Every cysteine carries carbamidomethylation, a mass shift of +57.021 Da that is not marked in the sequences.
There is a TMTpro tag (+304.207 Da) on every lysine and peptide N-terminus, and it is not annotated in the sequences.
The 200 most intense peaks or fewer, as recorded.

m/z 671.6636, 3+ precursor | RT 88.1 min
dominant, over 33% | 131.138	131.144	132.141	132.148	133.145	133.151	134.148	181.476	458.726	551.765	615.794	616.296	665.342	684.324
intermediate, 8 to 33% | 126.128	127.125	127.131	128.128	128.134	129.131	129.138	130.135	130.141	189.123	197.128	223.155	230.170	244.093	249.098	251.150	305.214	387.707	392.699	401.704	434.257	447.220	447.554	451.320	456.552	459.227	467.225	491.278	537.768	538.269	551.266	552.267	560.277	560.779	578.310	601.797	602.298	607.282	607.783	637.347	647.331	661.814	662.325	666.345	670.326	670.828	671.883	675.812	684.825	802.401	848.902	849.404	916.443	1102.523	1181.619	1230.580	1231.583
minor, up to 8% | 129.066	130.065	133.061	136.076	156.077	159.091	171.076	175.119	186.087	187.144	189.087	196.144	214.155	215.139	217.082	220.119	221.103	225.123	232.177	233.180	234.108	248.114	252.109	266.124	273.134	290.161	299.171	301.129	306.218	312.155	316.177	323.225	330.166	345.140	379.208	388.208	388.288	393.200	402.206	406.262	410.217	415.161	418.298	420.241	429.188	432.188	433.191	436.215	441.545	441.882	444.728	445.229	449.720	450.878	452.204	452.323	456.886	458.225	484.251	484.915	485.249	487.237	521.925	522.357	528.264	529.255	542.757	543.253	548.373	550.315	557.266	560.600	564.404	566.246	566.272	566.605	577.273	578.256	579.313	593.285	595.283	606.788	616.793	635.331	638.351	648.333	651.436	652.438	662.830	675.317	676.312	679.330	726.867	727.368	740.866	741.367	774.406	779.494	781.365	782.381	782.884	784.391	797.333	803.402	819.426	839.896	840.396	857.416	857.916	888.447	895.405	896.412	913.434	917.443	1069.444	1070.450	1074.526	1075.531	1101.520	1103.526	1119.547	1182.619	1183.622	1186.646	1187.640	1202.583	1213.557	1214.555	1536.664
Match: EGSSHNWQHITDQIG [0.99]
Modified residues: only the fixed ones
Molecular formula: C80[13C]7H130N24[15N]2O29
Error: +0.9 ppm
Matched intensity: 71%
Cleavages seen: 12 of 14
Termini: one end was not made by the enzyme
Order not shown by the fragments: T11-D12, I14-G15
Assignments:
reporter	133.145
b(6)^2	458.726
b(8)^2	615.794
b(4)	665.342
reporter	131.144
reporter	134.148
reporter	132.148
b(7)^2	551.765
b(8)^2 isotope	616.296
reporter	132.141
reporter	133.151
reporter	131.138
b(9)^2	684.324
b(5)^2	401.704
reporter	130.141
reporter	128.128
reporter	130.135
b(9)^2 isotope	684.825
reporter	129.138
reporter	126.128
b(6)^2 isotope	459.227
b(3)	578.310
b(8)-17^2	607.282
reporter	129.131
b(7)^2 isotope	552.267
b(6)	916.443
reporter	128.134
reporter	127.131
HI internal	251.150
reporter	127.125
b(4)-18	647.331
b(8)	1230.580
b(5)	802.401
b(1)	434.257
b(7)	1102.523
b(8)-17^2 isotope	607.783
IT-18 internal	197.128
HI-28 internal	223.155
b(8) isotope	1231.583
HITD internal	467.225
a(4)	637.347
tag ion	305.214
b(12)^2 isotope	849.404
b(4) isotope	666.345
b(9)-17^2	675.812
b(12)^2	848.902
y(2)	189.123
DQ internal	244.093
b(5)-18^2	392.699
b(2)	491.278
ITD-18 internal	312.155
TD internal	217.082
b(8)-18^2	606.788
b(5)^2 isotope	402.206
b(9)-17^2 isotope	676.312
WQH internal	452.204
HNWQ internal	566.246
b(7)-18^2	542.757
a(5)	774.406
b(7) isotope	1103.526
b(6) isotope	917.443
b(12)-17^2	840.396
TDQ internal	345.140
b(10)^2	740.866
IT internal	215.139
b(9)-18^2	675.317
a(3)	550.315
a(7)	1074.526
TD-28 internal	189.087
b(10)^2 isotope	741.367
immonium W	159.091
NWQ internal	429.188
b(7)-18^2 isotope	543.253
QH internal	266.124
NW internal	301.129
b(4)-18 isotope	648.333
b(12)-18^2	839.896
b(5)-18	784.391
a(1)	406.262
a(6)	888.447
b(3) isotope	579.313
NW-28 internal	273.134
IT-28 internal	187.144
a(8)	1202.583
HN internal	252.109
b(5) isotope	803.402
ITDQ internal	458.225
b(8)-17	1213.557
a(7) isotope	1075.531
b(6)-18^2	449.720
b(8)-17 isotope	1214.555
y(3)-18	299.171
y(14)-18^2	781.365
b(5)-18^2 isotope	393.200
QHI internal	379.208
tag ion isotope	306.218
b(8)^2 2nd isotope	616.793
b(11)-18^2	782.381
b(11)-18^2 isotope	782.884
ITD internal	330.166
a(4) isotope	638.351

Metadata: Organisms in this study: Homo sapiens and Mus musculus. Sample conditions: run type: fraction series; material: hippocampus; tmt channels: wild type and Crbn knockout mice (4 each); fraction: 7. Enzyme used for proteolysis: trypsin. For these measurements the instrument was Orbitrap Eclipse and fragmentation was done by HCD.